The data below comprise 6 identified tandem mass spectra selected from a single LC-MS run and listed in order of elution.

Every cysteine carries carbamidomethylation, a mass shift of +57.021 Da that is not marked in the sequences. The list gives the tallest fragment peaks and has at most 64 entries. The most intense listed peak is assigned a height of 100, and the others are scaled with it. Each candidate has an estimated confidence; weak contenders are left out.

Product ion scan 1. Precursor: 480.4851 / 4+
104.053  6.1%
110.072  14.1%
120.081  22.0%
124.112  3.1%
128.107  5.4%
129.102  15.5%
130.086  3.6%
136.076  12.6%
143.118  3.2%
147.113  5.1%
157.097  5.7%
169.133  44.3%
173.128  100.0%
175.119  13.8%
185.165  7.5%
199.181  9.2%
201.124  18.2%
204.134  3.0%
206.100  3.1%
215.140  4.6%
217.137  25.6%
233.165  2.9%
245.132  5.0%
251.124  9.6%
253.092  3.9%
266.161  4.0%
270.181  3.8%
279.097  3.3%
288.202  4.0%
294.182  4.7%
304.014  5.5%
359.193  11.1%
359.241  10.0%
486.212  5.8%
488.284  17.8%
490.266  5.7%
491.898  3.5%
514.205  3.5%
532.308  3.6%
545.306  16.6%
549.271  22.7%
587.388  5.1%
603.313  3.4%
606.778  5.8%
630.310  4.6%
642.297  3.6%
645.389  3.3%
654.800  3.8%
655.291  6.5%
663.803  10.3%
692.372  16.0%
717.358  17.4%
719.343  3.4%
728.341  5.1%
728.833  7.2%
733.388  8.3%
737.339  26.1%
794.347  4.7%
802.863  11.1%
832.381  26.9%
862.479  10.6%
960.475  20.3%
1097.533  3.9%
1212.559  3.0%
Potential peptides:
1. SLLMFNDHKDNDEALR via the M+1 peak	very high, 99%
Chemical formula: C81H128N24O28S
Organism: Helicobacter cinaedi
Annotated peaks:
104.053  6.1% "immonium M"
110.072  14.1% "immonium H"
120.081  22.0% "immonium F"
124.112  3.1% "?"
128.107  5.4% "?"
129.102  15.5% "?"
130.086  3.6% "?"
136.076  12.6% "?"
143.118  3.2% "?"
147.113  5.1% "?"
157.097  5.7% "?"
169.133  44.3% "?"
173.128  100.0% "a2"
175.119  13.8% "y1"
185.165  7.5% "?"
199.181  9.2% "?"
201.124  18.2% "b2"
204.134  3.0% "?"
206.100  3.1% "?"
215.140  4.6% "?"
217.137  25.6% "int LM-CO"
233.165  2.9% "?"
245.132  5.0% "int LM"
251.124  9.6% "?"
253.092  3.9% "int DH"
266.161  4.0% "int HK"
270.181  3.8% "?"
279.097  3.3% "?"
288.202  4.0% "y2"
294.182  4.7% "?"
304.014  5.5% "?"
359.193  11.1% "?"
359.241  10.0% "y3"
486.212  5.8% "?"
488.284  17.8% "y4"
490.266  5.7% "?"
491.898  3.5% "y12^3"
514.205  3.5% "int FNDH"
532.308  3.6% "?"
545.306  16.6% "?"
549.271  22.7% "y9^2"
587.388  5.1% "?"
603.313  3.4% "y5"
606.778  5.8% "y10^2"
630.310  4.6% "?"
642.297  3.6% "?"
645.389  3.3% "?"
654.800  3.8% "y11-H2O^2"
655.291  6.5% "y11-NH3^2"
663.803  10.3% "y11^2"
692.372  16.0% "?"
717.358  17.4% "y6"
719.343  3.4% "?"
728.341  5.1% "y12-H2O^2"
728.833  7.2% "y12-NH3^2"
733.388  8.3% "?"
737.339  26.1% "y12^2"
794.347  4.7% "y13-NH3^2"
802.863  11.1% "y13^2"
832.381  26.9% "y7"
862.479  10.6% "?"
960.475  20.3% "y8"
1097.533  3.9% "y9"
1212.559  3.0% "y10"

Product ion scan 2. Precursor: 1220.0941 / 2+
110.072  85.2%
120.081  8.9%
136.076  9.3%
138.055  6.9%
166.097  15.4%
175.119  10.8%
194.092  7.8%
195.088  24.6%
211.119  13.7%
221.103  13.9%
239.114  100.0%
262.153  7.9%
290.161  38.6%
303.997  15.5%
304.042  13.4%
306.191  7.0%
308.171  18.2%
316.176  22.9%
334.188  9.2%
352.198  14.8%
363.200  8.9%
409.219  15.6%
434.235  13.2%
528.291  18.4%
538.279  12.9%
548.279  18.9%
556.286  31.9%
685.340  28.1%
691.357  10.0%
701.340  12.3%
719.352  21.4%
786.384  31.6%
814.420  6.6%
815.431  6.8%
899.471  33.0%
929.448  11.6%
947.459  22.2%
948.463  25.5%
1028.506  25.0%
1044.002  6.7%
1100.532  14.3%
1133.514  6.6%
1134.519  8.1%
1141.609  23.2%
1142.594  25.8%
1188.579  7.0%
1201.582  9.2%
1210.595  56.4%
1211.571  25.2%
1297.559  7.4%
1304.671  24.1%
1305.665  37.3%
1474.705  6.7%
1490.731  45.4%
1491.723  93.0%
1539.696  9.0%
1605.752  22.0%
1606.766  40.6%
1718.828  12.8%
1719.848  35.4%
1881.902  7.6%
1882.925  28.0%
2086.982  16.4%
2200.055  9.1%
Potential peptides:
1. HTIGFYLDGEYLELTHNATSR via the M+2 peak	very high, 99%
Chemical formula: C109H161N29O35
Organism: Helicobacter cinaedi
Annotated peaks:
110.072  85.2% "immonium H"
120.081  8.9% "immonium F"
136.076  9.3% "immonium Y"
138.055  6.9% "?"
166.097  15.4% "?"
175.119  10.8% "y1"
194.092  7.8% "?"
195.088  24.6% "?"
211.119  13.7% "a2"
221.103  13.9% "b2-H2O"
239.114  100.0% "b2"
262.153  7.9% "y2"
290.161  38.6% "?"
303.997  15.5% "?"
304.042  13.4% "?"
306.191  7.0% "?"
308.171  18.2% "?"
316.176  22.9% "?"
334.188  9.2% "b3-H2O"
352.198  14.8% "b3"
363.200  8.9% "y3"
409.219  15.6% "b4"
434.235  13.2% "y4"
528.291  18.4% "a5"
538.279  12.9% "b5-H2O"
548.279  18.9% "y5"
556.286  31.9% "b5"
685.340  28.1% "y6"
691.357  10.0% "a6"
701.340  12.3% "b6-H2O"
719.352  21.4% "b6"
786.384  31.6% "y7"
814.420  6.6% "b7-H2O"
815.431  6.8% "b7-H2O 13C"
899.471  33.0% "y8"
929.448  11.6% "b8-H2O"
947.459  22.2% "b8"
948.463  25.5% "b8 13C"
1028.506  25.0% "y9"
1044.002  6.7% "?"
1100.532  14.3% "?"
1133.514  6.6% "b10"
1134.519  8.1% "b10 13C"
1141.609  23.2% "y10"
1142.594  25.8% "?"
1188.579  7.0% "?"
1201.582  9.2% "?"
1210.595  56.4% "prec-NH3^2"
1211.571  25.2% "?"
1297.559  7.4% "?"
1304.671  24.1% "y11"
1305.665  37.3% "y11 13C"
1474.705  6.7% "?"
1490.731  45.4% "y13"
1491.723  93.0% "y13 13C"
1539.696  9.0% "?"
1605.752  22.0% "y14"
1606.766  40.6% "y14 13C"
1718.828  12.8% "y15"
1719.848  35.4% "?"
1881.902  7.6% "y16"
1882.925  28.0% "?"
2086.982  16.4% "?"
2200.055  9.1% "?"

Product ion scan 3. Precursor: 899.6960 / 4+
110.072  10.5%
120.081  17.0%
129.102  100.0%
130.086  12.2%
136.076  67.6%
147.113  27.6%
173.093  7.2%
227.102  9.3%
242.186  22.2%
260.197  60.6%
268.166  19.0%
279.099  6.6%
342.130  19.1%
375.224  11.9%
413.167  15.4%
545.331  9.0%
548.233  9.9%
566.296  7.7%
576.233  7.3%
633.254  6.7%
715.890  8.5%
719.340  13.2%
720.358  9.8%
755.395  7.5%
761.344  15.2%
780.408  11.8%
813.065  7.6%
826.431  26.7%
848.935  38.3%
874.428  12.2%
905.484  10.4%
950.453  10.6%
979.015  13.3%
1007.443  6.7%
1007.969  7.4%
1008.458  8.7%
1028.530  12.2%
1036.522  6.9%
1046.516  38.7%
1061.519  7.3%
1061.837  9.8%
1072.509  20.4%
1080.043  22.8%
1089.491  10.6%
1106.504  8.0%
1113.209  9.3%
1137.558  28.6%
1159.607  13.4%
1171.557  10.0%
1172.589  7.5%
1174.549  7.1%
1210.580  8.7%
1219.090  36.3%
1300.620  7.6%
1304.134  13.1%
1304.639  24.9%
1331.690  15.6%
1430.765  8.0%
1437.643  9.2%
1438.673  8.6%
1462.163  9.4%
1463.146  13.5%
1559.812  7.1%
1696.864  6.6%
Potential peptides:
1. ATIKPEDAYGIYN(+0.98)SDFIHEVPREQFEGIDLK	very high, 99%
Chemical formula: C163H243N39O53
Organism: Helicobacter cinaedi
Annotated peaks:
110.072  10.5% "immonium H"
120.081  17.0% "immonium F"
129.102  100.0% "y1-H2O"
130.086  12.2% "y1-NH3"
136.076  67.6% "immonium Y"
147.113  27.6% "y1"
173.093  7.2% "b2"
227.102  9.3% "int PE"
242.186  22.2% "y2-H2O"
260.197  60.6% "y2"
268.166  19.0% "b3-H2O"
279.099  6.6% "int YN(+0.98)"
342.130  19.1% "int PED"
375.224  11.9% "y3"
413.167  15.4% "int PEDA"
545.331  9.0% "y5"
548.233  9.9% "?"
566.296  7.7% "y14^3"
576.233  7.3% "int PEDAY"
633.254  6.7% "int PEDAYG"
715.890  8.5% "y12^2"
719.340  13.2% "b13^2"
720.358  9.8% "y18^3"
755.395  7.5% "b7"
761.344  15.2% "?"
780.408  11.8% "y13^2"
813.065  7.6% "y20^3"
826.431  26.7% "b8"
848.935  38.3% "y14^2"
874.428  12.2% "?"
905.484  10.4% "y15^2"
950.453  10.6% "b17^2"
979.015  13.3% "y16^2"
1007.443  6.7% "?"
1007.969  7.4% "?"
1008.458  8.7% "?"
1028.530  12.2% "?"
1036.522  6.9% "y17^2"
1046.516  38.7% "b10"
1061.519  7.3% "y27^3"
1061.837  9.8% "?"
1072.509  20.4% "?"
1080.043  22.8% "y18^2"
1089.491  10.6% "?"
1106.504  8.0% "?"
1113.209  9.3% "?"
1137.558  28.6% "y19^2"
1159.607  13.4% "b11"
1171.557  10.0% "?"
1172.589  7.5% "?"
1174.549  7.1% "?"
1210.580  8.7% "y20-NH3^2"
1219.090  36.3% "y20^2"
1300.620  7.6% "?"
1304.134  13.1% "y22^2"
1304.639  24.9% "b12-H2O"
1331.690  15.6% "y11"
1430.765  8.0% "y12"
1437.643  9.2% "?"
1438.673  8.6% "?"
1462.163  9.4% "?"
1463.146  13.5% "?"
1559.812  7.1% "y13"
1696.864  6.6% "y14"

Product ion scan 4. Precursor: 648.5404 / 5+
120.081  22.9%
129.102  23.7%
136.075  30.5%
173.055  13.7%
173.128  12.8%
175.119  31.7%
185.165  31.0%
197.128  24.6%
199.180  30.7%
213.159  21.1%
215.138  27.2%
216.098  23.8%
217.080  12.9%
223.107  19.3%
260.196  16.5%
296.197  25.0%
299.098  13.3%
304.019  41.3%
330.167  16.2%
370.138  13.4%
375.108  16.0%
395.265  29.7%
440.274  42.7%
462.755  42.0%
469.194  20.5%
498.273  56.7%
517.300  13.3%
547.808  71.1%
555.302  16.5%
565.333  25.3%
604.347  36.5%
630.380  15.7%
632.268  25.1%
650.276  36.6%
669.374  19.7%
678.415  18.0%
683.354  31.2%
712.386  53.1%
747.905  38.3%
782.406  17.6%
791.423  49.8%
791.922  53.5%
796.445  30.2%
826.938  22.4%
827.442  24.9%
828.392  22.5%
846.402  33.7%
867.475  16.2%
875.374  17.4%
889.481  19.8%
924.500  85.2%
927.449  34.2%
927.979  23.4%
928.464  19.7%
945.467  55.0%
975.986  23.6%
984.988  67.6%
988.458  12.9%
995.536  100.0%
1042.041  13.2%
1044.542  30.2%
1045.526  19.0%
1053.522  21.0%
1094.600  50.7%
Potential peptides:
1. GASYGDVPVVVLIN(+0.98)GGSASASEIVAGALQDHKR	high, 90%
Chemical formula: C140H228N40O48
Annotated peaks:
120.081  22.9% "?"
129.102  23.7% "?"
136.075  30.5% "immonium Y"
173.055  13.7% "int GD"
173.128  12.8% "?"
175.119  31.7% "y1"
185.165  31.0% "int VL-CO"
197.128  24.6% "int VP"
199.180  30.7% "?"
213.159  21.1% "int VL"
215.138  27.2% "?"
216.098  23.8% "b3"
217.080  12.9% "int SE"
223.107  19.3% "?"
260.196  16.5% "?"
296.197  25.0% "int VPV"
299.098  13.3% "?"
304.019  41.3% "?"
330.167  16.2% "int SEI"
370.138  13.4% "?"
375.108  16.0% "?"
395.265  29.7% "int VPVV"
440.274  42.7% "y3"
462.755  42.0% "y8^2"
469.194  20.5% "?"
498.273  56.7% "y9^2"
517.300  13.3% "?"
547.808  71.1% "y10^2"
555.302  16.5% "y4"
565.333  25.3% "?"
604.347  36.5% "y11^2"
630.380  15.7% "?"
632.268  25.1% "b7-H2O"
650.276  36.6% "b7"
669.374  19.7% "?"
678.415  18.0% "?"
683.354  31.2% "y5"
712.386  53.1% "y13^2"
747.905  38.3% "y14^2"
782.406  17.6% "y15-H2O^2"
791.423  49.8% "y15^2"
791.922  53.5% "y15^2 13C"
796.445  30.2% "y6"
826.938  22.4% "y16^2"
827.442  24.9% "y16^2 13C"
828.392  22.5% "b9-H2O"
846.402  33.7% "b9"
867.475  16.2% "y7"
875.374  17.4% "?"
889.481  19.8% "?"
924.500  85.2% "y8"
927.449  34.2% "b10-H2O"
927.979  23.4% "?"
928.464  19.7% "?"
945.467  55.0% "b10"
975.986  23.6% "y20-H2O^2"
984.988  67.6% "y20^2"
988.458  12.9% "?"
995.536  100.0% "y9"
1042.041  13.2% "?"
1044.542  30.2% "b11"
1045.526  19.0% "?"
1053.522  21.0% "?"
1094.600  50.7% "y10"

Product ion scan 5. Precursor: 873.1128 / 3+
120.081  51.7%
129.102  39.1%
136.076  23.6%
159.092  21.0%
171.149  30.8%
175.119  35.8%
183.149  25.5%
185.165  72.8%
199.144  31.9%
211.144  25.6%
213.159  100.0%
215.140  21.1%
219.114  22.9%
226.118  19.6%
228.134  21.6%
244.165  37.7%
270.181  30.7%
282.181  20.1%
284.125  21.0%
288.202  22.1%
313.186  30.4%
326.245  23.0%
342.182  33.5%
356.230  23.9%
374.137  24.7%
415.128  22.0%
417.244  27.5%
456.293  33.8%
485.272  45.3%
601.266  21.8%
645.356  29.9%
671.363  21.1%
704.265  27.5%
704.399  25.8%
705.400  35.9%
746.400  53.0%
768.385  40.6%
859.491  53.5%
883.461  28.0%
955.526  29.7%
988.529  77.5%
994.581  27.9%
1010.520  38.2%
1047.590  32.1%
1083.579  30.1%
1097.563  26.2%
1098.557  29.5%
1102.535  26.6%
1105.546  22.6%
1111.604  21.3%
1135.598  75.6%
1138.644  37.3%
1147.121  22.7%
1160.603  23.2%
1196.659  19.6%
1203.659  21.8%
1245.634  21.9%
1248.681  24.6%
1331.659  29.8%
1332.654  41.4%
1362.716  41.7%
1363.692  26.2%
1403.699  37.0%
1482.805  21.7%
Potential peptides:
1. NKIEPGEPM(+15.99)EINLFELTLDEIR via the M+1 peak	very high, 98%
Chemical formula: C115H186N28O39S
Organism: Helicobacter cinaedi
Annotated peaks:
120.081  51.7% "immonium F"
129.102  39.1% "?"
136.076  23.6% "?"
159.092  21.0% "?"
171.149  30.8% "?"
175.119  35.8% "y1"
183.149  25.5% "?"
185.165  72.8% "?"
199.144  31.9% "?"
211.144  25.6% "?"
213.159  100.0% "?"
215.140  21.1% "?"
219.114  22.9% "?"
226.118  19.6% "b2-NH3"
228.134  21.6% "?"
244.165  37.7% "?"
270.181  30.7% "?"
282.181  20.1% "?"
284.125  21.0% "int EPG"
288.202  22.1% "y2"
313.186  30.4% "?"
326.245  23.0% "?"
342.182  33.5% "?"
356.230  23.9% "b3"
374.137  24.7% "int EPM(+15.99)"
415.128  22.0% "?"
417.244  27.5% "y3"
456.293  33.8% "?"
485.272  45.3% "b4"
601.266  21.8% "int PM(+15.99)EIN"
645.356  29.9% "y5"
671.363  21.1% "?"
704.265  27.5% "?"
704.399  25.8% "?"
705.400  35.9% "?"
746.400  53.0% "y6"
768.385  40.6% "b7"
859.491  53.5% "y7"
883.461  28.0% "?"
955.526  29.7% "?"
988.529  77.5% "y8"
994.581  27.9% "?"
1010.520  38.2% "?"
1047.590  32.1% "?"
1083.579  30.1% "?"
1097.563  26.2% "?"
1098.557  29.5% "?"
1102.535  26.6% "?"
1105.546  22.6% "?"
1111.604  21.3% "?"
1135.598  75.6% "y9"
1138.644  37.3% "?"
1147.121  22.7% "?"
1160.603  23.2% "?"
1196.659  19.6% "?"
1203.659  21.8% "?"
1245.634  21.9% "?"
1248.681  24.6% "y10"
1331.659  29.8% "?"
1332.654  41.4% "?"
1362.716  41.7% "y11"
1363.692  26.2% "?"
1403.699  37.0% "?"
1482.805  21.7% "?"

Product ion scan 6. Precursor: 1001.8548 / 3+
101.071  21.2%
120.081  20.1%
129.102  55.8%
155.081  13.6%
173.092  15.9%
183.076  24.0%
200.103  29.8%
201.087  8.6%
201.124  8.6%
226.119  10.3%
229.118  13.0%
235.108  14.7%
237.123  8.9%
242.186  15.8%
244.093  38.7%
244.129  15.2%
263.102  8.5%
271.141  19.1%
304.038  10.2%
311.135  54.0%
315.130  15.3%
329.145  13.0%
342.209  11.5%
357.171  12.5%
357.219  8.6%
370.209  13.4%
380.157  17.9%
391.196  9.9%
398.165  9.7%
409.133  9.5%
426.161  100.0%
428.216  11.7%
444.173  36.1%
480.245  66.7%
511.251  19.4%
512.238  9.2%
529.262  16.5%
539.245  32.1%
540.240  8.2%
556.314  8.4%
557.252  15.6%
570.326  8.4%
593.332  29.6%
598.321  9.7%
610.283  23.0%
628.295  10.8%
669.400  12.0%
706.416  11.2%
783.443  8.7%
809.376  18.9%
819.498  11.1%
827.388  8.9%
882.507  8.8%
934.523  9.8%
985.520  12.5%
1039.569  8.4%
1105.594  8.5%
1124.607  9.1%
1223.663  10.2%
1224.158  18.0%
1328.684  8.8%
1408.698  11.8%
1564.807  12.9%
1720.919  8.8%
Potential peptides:
1. EAQDIAQAVLDKGVGVMNTQDLLLKDFA via the M+1 peak	very high, 98%
Chemical formula: C131H216N34O44S
Organism: Helicobacter cinaedi
Annotated peaks:
101.071  21.2% "immonium Q"
120.081  20.1% "immonium F"
129.102  55.8% "?"
155.081  13.6% "?"
173.092  15.9% "a2"
183.076  24.0% "b2-H2O"
200.103  29.8% "int AQ"
201.087  8.6% "b2"
201.124  8.6% "int DI-CO"
226.119  10.3% "?"
229.118  13.0% "int DI"
235.108  14.7% "int DF-CO"
237.123  8.9% "y2"
242.186  15.8% "int LK"
244.093  38.7% "int QD"
244.129  15.2% "int DK"
263.102  8.5% "int DF"
271.141  19.1% "int AQA"
304.038  10.2% "?"
311.135  54.0% "b3-H2O"
315.130  15.3% "int AQD"
329.145  13.0% "b3"
342.209  11.5% "?"
357.171  12.5% "?"
357.219  8.6% "?"
370.209  13.4% "int AQAV"
380.157  17.9% "?"
391.196  9.9% "int KDF"
398.165  9.7% "?"
409.133  9.5% "?"
426.161  100.0% "b4-H2O"
428.216  11.7% "int AQDI"
444.173  36.1% "b4"
480.245  66.7% "y4"
511.251  19.4% "?"
512.238  9.2% "?"
529.262  16.5% "a5"
539.245  32.1% "b5-H2O"
540.240  8.2% "?"
556.314  8.4% "?"
557.252  15.6% "b5"
570.326  8.4% "?"
593.332  29.6% "y5"
598.321  9.7% "?"
610.283  23.0% "b6-H2O"
628.295  10.8% "b6"
669.400  12.0% "?"
706.416  11.2% "y6"
783.443  8.7% "?"
809.376  18.9% "b8-H2O"
819.498  11.1% "y7"
827.388  8.9% "b8"
882.507  8.8% "?"
934.523  9.8% "y8"
985.520  12.5% "?"
1039.569  8.4% "?"
1105.594  8.5% "?"
1124.607  9.1% "?"
1223.663  10.2% "y23^2"
1224.158  18.0% "y23^2 13C"
1328.684  8.8% "?"
1408.698  11.8% "?"
1564.807  12.9% "y14"
1720.919  8.8% "?"

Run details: The biological material was derived from Helicobacter cinaedi CCUG 18818 = ATCC BAA-847. The sample: strain: ATCC BAA-847. The protease here was trypsin. Recorded on Q Exactive HF.